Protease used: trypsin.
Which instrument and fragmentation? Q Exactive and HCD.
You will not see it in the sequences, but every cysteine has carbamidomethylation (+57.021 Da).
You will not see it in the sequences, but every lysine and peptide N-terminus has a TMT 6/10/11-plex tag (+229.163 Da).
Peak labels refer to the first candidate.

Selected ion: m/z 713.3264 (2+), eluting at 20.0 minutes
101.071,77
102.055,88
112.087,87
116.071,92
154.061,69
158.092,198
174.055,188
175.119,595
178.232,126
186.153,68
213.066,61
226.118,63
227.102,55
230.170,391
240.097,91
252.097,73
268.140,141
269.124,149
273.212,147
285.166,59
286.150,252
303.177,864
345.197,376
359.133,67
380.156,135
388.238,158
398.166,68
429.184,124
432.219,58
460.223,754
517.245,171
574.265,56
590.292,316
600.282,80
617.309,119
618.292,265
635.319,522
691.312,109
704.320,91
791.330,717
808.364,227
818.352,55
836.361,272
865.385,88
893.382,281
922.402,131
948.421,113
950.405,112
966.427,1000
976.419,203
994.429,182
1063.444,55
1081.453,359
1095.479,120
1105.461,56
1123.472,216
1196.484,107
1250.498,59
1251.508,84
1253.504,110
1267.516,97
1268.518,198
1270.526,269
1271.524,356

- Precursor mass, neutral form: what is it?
  Take the m/z, subtract 1.00728, multiply what remains by 2, and you get 1424.638 Da.

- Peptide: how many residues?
  A total of 10 residues.

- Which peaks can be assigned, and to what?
  101.071 immonium Q | 102.055 immonium E | 112.087 immonium R-NH3 | 158.092 y1-NH3 | 175.119 y1 | 230.170 tag ion | 285.166 y2-H2O | 286.150 y2-NH3 | 303.177 y2 | 345.197 b1 | 432.219 y3 | 460.223 b2 | 517.245 b3 | 590.292 y5 | 600.282 b4-H2O | 618.292 b4 | 704.320 parent-H2O++ | 791.330 y6-NH3 | 808.364 y6 | 818.352 b5-H2O | 836.361 b5 | 865.385 a6 | 893.382 b6 | 948.421 y8-H2O | 966.427 y8 | 976.419 b7-H2O | 994.429 b7 | 1063.444 y9-H2O | 1081.453 y9 | 1095.479 a8 | 1105.461 b8-H2O | 1123.472 b8

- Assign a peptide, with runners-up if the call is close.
  DDGTW[Dioxidation]GTEQR - highly likely

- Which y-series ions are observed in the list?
  y1, y2, y3, y5, y6, y8 and y9.

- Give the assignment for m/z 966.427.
  The annotation at m/z 966.427 is y8, which stands for the last 8 residues (GTWGTEQR), charge 1+.

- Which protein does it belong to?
  Galectin-1 (Lgals1, P11762), residues 65 to 74.